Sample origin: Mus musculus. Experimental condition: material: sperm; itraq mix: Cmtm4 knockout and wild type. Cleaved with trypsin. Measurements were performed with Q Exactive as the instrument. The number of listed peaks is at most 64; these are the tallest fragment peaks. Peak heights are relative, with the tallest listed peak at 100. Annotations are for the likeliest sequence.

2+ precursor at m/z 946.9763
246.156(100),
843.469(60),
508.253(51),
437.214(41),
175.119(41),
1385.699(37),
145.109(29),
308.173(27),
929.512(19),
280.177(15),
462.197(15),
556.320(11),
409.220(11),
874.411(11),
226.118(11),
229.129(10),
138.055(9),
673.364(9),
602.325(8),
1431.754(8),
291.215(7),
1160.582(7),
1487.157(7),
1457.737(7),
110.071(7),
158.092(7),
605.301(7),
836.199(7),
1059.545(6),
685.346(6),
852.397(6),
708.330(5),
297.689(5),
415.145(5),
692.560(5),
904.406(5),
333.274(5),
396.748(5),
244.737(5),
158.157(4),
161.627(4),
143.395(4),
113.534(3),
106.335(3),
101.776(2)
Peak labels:
175.12 → y1+ +R
246.16 → y2+ +A
602.33 → y6+
673.36 → y7+ +A
843.47 → y9+ +GL
1059.55 → y11+ +TD
1160.58 → y12+ +T
1385.70 → y14+ +PQ
308.17 → b1+ +[iTRAQ4plex]-Y
437.21 → b2+ +E
508.25 → b3+ +A
605.30 → b4+ +P
158.09 → y1-NH3+
229.13 → y2-NH3+
280.18 → a1+
409.22 → a2+
226.12 → internal PQ
145.11 → cleaved tag
Match: [iTRAQ4plex]-YEAPQTTDGLAGALDAR
Confidence in the match: secure, 99%
Modified residues: an iTRAQ 4-plex tag on the N-terminus; Formula: C78[13C]3H129N22[15N]O29; Explained intensity: 72%; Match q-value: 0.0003; Protein's organism: Mus musculus; Precursor neutral mass: 1891.938 Da